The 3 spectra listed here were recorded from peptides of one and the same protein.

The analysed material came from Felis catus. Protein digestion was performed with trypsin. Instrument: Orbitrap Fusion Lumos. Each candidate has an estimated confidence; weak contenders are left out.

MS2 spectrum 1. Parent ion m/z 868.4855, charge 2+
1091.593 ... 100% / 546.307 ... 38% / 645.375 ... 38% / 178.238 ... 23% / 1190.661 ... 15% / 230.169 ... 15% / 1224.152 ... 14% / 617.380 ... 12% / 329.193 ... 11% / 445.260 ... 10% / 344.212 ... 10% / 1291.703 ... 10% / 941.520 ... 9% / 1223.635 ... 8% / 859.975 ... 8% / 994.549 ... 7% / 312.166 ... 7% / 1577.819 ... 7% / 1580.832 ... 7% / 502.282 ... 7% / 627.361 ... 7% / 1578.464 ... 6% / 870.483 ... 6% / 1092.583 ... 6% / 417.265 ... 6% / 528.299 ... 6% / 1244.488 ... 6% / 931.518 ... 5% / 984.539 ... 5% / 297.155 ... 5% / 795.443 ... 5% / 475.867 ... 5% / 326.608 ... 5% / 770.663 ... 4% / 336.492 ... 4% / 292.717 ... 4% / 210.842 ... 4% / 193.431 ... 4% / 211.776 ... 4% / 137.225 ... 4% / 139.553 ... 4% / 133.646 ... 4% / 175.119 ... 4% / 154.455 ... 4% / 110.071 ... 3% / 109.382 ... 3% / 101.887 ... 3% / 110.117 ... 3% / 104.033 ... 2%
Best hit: (+229.16)-NTTVPGAAPAAGVAPGR, probability 99%
Assigned peaks: y1 175.119 | intact tag 230.169 | PGAA internal 297.155 | y3-NH3 312.166 | y3 329.193 | b1 344.212 | a2 417.265 | b2 445.260 | b3-H2O 528.299 | b3 546.307 | a4 617.380 | y7 627.361 | b4 645.375 | y9 795.443 | precursor-NH3++ 859.975 | b7 870.483 | b8 941.520 | y12 994.549 | y13 1091.593 | b10-NH3 1092.583 | y14 1190.661 | y15 1291.703

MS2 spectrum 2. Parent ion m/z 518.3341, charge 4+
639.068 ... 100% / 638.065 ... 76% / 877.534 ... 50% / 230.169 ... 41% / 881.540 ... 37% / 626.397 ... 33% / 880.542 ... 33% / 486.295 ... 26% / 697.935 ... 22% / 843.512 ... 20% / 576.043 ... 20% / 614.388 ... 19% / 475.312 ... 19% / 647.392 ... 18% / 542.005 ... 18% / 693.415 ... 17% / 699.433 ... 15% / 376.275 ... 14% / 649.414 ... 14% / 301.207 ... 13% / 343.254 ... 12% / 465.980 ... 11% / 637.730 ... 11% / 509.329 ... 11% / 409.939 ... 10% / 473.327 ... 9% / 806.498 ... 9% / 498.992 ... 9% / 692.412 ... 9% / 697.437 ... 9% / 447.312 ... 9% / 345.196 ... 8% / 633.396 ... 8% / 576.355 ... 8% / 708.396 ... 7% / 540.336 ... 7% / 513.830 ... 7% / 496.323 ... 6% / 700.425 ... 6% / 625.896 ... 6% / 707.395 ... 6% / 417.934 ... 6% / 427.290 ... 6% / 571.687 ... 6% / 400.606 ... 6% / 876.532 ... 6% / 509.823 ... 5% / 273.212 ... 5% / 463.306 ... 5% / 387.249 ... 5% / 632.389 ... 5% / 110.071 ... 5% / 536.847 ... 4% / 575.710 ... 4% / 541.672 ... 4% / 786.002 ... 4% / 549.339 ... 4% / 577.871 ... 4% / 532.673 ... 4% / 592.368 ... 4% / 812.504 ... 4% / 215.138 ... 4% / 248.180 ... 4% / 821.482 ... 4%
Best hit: (+229.16)-DAK(+229.16)PK(+229.16)PVAEAK(+229.16), probability 95%
Assigned peaks: intact tag 230.169 | b1 345.196 | y1 376.275 | b3++ 387.249 | b5+++ 409.939 | y2 447.312 | b7+++ 475.312 | b8+++ 498.992 | precursor-H2O++++ 513.830 | b9+++ 542.005 | y10+++ 576.043 | y3 576.355 | y4 647.392 | y8++ 649.414 | b9++ 812.504 | y6 843.512

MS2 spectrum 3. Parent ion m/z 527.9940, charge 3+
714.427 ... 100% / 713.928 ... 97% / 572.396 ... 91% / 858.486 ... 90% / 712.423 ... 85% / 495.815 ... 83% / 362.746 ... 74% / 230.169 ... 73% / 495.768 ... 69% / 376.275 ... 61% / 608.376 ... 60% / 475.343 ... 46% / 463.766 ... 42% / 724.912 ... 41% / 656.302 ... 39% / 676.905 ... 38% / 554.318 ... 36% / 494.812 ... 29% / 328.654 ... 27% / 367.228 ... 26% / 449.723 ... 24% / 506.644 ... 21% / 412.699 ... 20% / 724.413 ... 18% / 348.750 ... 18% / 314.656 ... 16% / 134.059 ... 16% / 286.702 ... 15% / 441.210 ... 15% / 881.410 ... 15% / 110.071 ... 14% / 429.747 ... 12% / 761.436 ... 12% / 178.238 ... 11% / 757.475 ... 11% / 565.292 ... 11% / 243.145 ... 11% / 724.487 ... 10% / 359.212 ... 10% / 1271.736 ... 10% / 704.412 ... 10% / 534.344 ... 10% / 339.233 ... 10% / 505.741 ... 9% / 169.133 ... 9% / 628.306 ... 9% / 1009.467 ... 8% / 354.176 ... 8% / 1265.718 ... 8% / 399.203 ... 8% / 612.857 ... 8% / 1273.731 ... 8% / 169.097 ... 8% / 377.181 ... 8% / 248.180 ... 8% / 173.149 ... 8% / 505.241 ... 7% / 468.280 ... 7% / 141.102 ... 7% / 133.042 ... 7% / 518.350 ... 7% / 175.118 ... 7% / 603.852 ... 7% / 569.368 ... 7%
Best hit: (+229.16)-HK(+229.16)PGGGDVK(+229.16), probability 99%
Assigned peaks: Imm-H 110.071 | intact tag 230.169 | a1 339.233 | b2++ 362.746 | b1 367.228 | y1 376.275 | y7++ 429.747 | y2 475.343 | b7++ 554.318 | b8++ 603.852 | y8++ 608.376 | y5 704.412 | b2 724.487 | y6 761.436 | y7 858.486

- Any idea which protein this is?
  Microtubule-associated protein (MAP4, A0ABI8AQJ9).